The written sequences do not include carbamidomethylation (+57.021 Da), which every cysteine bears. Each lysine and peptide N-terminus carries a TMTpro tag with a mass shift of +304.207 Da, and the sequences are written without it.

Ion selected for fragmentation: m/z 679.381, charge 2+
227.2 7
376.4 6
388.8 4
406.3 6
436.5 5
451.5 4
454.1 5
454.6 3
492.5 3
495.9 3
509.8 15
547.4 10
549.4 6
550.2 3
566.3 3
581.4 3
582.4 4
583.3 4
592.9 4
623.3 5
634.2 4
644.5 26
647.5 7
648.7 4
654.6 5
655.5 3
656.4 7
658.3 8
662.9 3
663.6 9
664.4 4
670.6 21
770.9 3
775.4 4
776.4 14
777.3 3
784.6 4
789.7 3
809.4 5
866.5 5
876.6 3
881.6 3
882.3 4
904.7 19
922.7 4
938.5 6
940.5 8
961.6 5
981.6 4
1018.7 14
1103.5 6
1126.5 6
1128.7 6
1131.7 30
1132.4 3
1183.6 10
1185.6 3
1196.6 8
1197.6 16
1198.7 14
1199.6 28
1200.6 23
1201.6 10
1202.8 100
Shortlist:
1. TAWLQGGLAH (confidence 99%)
Elemental formula: C56[13C]7H97N15[15N]2O16
Intensity explained: 42%
Bonds covered: 9 of 9
Protein match: Rod outer segment membrane protein 1 (Rom1, P32958)
Species: Mus musculus
Observed mass: 1356.747 Da
Peptide ends: one end was not made by the enzyme
Peak identities:
227.2 7 y2
376.4 6 ?
388.8 4 ?
406.3 6 b1
436.5 5 ?
451.5 4 ?
454.1 5 ?
454.6 3 ?
492.5 3 ?
495.9 3 ?
509.8 15 ?
547.4 10 ?
549.4 6 ?
550.2 3 ?
566.3 3 ?
581.4 3 ?
582.4 4 y6
583.3 4 ?
592.9 4 ?
623.3 5 ?
634.2 4 ?
644.5 26 ?
647.5 7 ?
648.7 4 ?
654.6 5 ?
655.5 3 ?
656.4 7 ?
658.3 8 ?
662.9 3 ?
663.6 9 b3
664.4 4 b3 isotope
670.6 21 p-H2O^2+
770.9 3 ?
775.4 4 ?
776.4 14 b4
777.3 3 b4 isotope
784.6 4 ?
789.7 3 ?
809.4 5 ?
866.5 5 ?
876.6 3 a5
881.6 3 y8
882.3 4 ?
904.7 19 b5
922.7 4 ?
938.5 6 ?
940.5 8 ?
961.6 5 b6
981.6 4 ?
1018.7 14 b7
1103.5 6 ?
1126.5 6 ?
1128.7 6 ?
1131.7 30 b8
1132.4 3 ?
1183.6 10 ?
1185.6 3 ?
1196.6 8 ?
1197.6 16 ?
1198.7 14 ?
1199.6 28 ?
1200.6 23 ?
1201.6 10 ?
1202.8 100 b9

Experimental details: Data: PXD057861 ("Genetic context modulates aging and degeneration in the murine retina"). Organism(s): Mus musculus. Proteomics part of a multi-omics study of retinal aging across nine genetically diverse mouse strains (C57BL/6J, 129S1/SvImJ, NZO/HlLtJ, WSB/EiJ, CAST/EiJ, PWK/PhJ, NOD/ShiLtJ, A/J, BALB/cJ) at 4, 12 and 18+ months in both sexes. Retinal samples were randomized into TMTpro 16-plex multiplexes with a pooled carrier channel, so each run mixes strains and ages. Recorded for this sample: material: retina; mixed conditions: nine mouse strains at 4, 12 and 18 months, both sexes, plus pooled carrier channel. The protease used was trypsin. The instrument in this experiment was Orbitrap Eclipse; ions were fragmented by CID. The fragment scans are low resolution (about ±0.5 m/z).